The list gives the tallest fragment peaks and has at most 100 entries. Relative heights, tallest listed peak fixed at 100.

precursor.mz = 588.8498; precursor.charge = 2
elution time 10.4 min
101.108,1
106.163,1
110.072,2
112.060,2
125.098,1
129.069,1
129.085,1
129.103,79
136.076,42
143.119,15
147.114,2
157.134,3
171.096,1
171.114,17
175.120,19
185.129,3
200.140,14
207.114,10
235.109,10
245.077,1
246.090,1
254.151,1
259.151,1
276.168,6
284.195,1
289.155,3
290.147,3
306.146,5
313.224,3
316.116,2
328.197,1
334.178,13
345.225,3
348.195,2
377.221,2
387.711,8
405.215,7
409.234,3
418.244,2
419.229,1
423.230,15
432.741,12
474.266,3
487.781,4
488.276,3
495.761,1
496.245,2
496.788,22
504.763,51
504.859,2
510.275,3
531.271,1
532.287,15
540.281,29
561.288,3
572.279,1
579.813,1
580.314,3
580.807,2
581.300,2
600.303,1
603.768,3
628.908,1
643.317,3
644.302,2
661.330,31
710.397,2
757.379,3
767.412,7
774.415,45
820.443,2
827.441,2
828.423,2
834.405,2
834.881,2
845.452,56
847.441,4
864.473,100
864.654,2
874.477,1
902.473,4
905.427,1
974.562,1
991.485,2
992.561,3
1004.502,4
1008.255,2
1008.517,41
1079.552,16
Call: LAKPGSITPHR, 99%
Chemical formula: C52H89N17O14 | Share of listed intensity explained: 24% | Bond coverage: 7 of 10 | Source protein: Elongation factor Tu (tuf, A0A4P6HN18) | Observed mass: 1175.685 Da
Peak assignments: imm(K) at 101.108, imm(H) at 110.072, a2 at 157.134, y1 at 175.120, b2 at 185.129, b3 at 313.224, y3 at 409.234, y8²⁺ at 432.741, y9-H2O²⁺ at 487.781, y9-NH3²⁺ at 488.276, y9²⁺ at 496.788, y4 at 510.275, y6 at 710.397, y7 at 767.412, y8-NH3 at 847.441, y8 at 864.473, y9-H2O at 974.562, y9 at 992.561

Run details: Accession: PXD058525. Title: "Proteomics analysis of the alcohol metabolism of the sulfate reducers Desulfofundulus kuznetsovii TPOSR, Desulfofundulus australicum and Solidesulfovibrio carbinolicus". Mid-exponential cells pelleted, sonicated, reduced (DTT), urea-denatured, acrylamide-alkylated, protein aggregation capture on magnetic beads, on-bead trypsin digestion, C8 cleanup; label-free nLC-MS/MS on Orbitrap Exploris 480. The sample: material: cells; genotype: wild type; treatment: electron donor: ethanol; dose: 20 mM; medium: sulfate basal medium with cobalt and vitamin B12; time: mid-exponential phase. The protease here was trypsin. Instrument: Orbitrap Exploris 480 (fragmentation by HCD).